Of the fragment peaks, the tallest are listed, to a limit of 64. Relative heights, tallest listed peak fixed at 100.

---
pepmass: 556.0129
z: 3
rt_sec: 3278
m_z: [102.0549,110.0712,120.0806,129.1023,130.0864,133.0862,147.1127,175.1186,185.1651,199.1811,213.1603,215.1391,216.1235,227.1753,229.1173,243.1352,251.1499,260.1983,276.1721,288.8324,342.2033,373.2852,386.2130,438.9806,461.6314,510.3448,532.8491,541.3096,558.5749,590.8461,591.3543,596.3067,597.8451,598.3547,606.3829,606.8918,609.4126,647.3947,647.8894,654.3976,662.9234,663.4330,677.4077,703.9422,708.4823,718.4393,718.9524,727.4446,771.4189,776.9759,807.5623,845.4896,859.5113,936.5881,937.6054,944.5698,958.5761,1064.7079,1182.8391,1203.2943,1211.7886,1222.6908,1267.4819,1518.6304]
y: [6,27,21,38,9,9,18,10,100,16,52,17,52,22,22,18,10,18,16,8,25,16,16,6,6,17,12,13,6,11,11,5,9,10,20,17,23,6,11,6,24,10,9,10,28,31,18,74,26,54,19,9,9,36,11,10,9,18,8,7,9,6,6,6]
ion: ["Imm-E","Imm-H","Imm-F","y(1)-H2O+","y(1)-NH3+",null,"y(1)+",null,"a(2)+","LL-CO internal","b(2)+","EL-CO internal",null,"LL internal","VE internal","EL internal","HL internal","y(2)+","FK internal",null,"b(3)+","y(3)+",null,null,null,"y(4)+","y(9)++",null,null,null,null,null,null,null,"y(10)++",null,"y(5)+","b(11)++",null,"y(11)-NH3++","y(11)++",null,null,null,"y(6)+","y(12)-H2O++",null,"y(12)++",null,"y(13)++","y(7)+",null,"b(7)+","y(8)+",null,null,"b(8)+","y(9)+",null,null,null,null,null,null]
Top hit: IVELFKEVVVHLLK
Certainty: 99%
Other contenders: none
Formula: C81H136N18O19 | Precursor neutral mass: 1665.017 Da | Order not fixed by the main ion series: none

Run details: Taxon: Homo sapiens. Proteolytic enzyme: trypsin. These are HCD spectra.